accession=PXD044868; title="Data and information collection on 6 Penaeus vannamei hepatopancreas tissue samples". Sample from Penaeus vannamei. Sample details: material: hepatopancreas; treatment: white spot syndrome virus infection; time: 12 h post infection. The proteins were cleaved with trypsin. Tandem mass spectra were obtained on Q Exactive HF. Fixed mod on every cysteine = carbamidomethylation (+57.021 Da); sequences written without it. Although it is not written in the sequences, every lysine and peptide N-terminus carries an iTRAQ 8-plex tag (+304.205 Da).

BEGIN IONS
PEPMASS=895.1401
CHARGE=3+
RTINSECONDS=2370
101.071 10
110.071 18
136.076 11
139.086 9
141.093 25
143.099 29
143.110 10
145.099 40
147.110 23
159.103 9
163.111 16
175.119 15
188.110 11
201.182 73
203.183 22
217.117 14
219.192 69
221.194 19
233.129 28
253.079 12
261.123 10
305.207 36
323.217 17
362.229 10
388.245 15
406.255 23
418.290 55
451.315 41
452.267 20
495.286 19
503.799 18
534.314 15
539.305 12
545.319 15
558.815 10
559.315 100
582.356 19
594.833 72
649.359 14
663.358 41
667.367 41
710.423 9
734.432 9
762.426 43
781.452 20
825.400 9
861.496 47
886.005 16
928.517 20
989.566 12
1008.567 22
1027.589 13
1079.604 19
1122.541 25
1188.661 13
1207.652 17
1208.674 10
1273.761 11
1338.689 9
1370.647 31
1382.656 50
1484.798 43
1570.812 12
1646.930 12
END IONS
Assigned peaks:
y1 175.12
y9 1122.54
y11 1382.66
b7 989.57
b7²⁺ 495.29
b8²⁺ 559.32
b9 1188.66
b9²⁺ 594.83
imm. Q 101.07
imm. Y 136.08
Assignment: RGAAVTEQAIPYPYTLSEEQR - 70%
Precursor neutral mass: 2682.398 Da